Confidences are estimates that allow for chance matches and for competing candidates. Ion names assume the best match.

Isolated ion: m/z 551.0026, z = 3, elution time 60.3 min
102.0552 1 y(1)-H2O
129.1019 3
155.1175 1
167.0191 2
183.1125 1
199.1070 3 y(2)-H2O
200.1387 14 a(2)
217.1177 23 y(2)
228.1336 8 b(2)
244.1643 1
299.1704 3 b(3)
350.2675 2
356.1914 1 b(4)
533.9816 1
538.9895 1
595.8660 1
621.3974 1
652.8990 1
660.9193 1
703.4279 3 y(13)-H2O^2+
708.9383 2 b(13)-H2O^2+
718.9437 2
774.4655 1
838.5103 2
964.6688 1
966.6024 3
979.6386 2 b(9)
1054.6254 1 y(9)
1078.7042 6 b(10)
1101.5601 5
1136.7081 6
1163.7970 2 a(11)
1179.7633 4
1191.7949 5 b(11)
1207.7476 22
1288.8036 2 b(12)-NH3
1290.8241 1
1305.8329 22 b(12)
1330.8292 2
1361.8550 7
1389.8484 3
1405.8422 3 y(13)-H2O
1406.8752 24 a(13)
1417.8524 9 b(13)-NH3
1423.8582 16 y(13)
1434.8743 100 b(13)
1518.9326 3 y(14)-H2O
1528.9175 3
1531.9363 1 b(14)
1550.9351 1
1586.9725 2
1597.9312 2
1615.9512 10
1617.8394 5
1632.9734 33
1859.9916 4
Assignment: NLAGLKILRVINEPT
Reliability: 0.99
Elemental formula: C74H131N21O21
Monoisotopic mass: 1649.9828 Da
Precursor mass error: +1.9 ppm
Intensity explained: 65%
Bonds covered: 10 of 14
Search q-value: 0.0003
Order not shown by the fragments: N1-L2, L5-K6, I7-R9

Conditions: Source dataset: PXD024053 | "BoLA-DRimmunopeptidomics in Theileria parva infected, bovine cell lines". The sample originates from Bos taurus. Cell lysis, BoLA-I depletion then BoLA-DR immunoaffinity capture (ILA-21), acid elution, RP-HPLC fractionation with odd/even pooling; nanoLC-MS/MS on PepMap C18, HCD top20 on Orbitrap Fusion Lumos or Q Exactive HF-X. A protease was not used on the sample before the peptides were measured.